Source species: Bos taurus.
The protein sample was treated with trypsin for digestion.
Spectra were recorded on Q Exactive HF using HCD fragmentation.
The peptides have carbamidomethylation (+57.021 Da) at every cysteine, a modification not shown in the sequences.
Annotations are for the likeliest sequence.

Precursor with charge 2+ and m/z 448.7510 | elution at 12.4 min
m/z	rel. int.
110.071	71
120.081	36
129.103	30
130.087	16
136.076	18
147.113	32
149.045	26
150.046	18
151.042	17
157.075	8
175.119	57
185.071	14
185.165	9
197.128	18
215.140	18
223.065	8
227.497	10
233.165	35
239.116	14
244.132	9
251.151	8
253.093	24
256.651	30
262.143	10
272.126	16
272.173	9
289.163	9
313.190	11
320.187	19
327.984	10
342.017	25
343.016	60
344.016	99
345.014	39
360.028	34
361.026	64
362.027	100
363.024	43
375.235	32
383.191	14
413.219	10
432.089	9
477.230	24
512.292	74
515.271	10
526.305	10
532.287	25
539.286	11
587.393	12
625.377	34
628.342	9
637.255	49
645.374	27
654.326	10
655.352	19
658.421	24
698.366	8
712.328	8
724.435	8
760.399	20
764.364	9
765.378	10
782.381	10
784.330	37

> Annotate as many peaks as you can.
{"immonium H": 110.071, "y1": 175.119, "a3": 244.132, "y4^2+": 256.651, "b3": 272.126, "y5^2+": 313.190, "y3": 375.235, "y4": 512.292, "y5": 625.377}

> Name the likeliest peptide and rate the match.
1) GDVIHVTR, probability 0.99

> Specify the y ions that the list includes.
y1, y3, y4 and y5.

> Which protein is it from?
Rho guanine nucleotide exchange factor 7 (ARHGEF7, F1MBM9), residues 187 to 194.

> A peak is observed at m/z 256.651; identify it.
The peak at m/z 256.651 is the ion y4^2+, which here means the last 4 residues (HVTR), charge 2+.

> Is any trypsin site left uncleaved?
None present.